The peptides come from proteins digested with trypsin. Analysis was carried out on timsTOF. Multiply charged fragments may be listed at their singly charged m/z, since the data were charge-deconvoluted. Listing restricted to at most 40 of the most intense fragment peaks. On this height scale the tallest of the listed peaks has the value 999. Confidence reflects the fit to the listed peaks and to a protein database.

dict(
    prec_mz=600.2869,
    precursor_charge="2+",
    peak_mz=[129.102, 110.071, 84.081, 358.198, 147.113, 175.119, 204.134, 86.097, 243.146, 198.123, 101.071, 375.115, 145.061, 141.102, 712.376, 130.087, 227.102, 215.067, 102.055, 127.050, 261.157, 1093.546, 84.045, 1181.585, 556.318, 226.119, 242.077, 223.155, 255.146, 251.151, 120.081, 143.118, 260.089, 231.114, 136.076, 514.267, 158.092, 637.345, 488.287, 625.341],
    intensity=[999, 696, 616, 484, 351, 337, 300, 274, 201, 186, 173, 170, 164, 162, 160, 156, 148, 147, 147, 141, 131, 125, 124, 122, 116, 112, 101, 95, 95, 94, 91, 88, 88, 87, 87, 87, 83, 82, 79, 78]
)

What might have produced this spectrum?
(cam)-DSDLSHVQNK
Probability: 85%
Alternative assignments: none

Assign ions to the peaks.
129.102 = y1-H2O, 110.071 = immonium H, 84.081 = immonium K-NH3, 147.113 = y1, 86.097 = immonium L/I, 243.146 = y2-H2O, 101.071 = immonium Q, 375.115 = b3, 145.061 = a1, 712.376 = y6, 130.087 = y1-NH3, 261.157 = y2, 84.045 = immonium Q-NH3, 242.077 = b2-H2O, 260.089 = b2, 514.267 = y9++, 488.287 = y4, 625.341 = y5